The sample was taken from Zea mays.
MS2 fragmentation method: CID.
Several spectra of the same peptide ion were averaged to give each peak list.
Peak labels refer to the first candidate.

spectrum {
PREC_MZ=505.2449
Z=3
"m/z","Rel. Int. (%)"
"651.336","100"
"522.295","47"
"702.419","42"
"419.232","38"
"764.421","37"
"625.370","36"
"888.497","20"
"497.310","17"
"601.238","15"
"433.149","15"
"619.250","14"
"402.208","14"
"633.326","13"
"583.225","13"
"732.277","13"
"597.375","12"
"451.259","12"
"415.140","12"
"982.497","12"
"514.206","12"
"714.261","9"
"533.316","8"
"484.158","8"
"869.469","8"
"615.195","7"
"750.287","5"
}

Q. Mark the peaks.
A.
y5	651.336
y4	522.295
y6	764.421
b6-H2O	601.238
b4	433.149
b6	619.250
y5-H2O	633.326
b7-H2O	732.277
y3	451.259
b4-H2O	415.140
y8	982.497
b5-H2O	514.206
b7	750.287

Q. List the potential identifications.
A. SDETVSMIEAYLR, 99%

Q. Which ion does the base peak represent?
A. m/z 651.336 = y5; the last 5 residues (EAYLR), charge 1+.

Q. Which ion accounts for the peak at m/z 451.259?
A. The ion y3 gives the peak at m/z 451.259; it corresponds to the last 3 residues (YLR), charge 1+.

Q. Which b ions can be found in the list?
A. b4, b6 and b7.

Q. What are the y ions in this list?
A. y3, y4, y5, y6 and y8.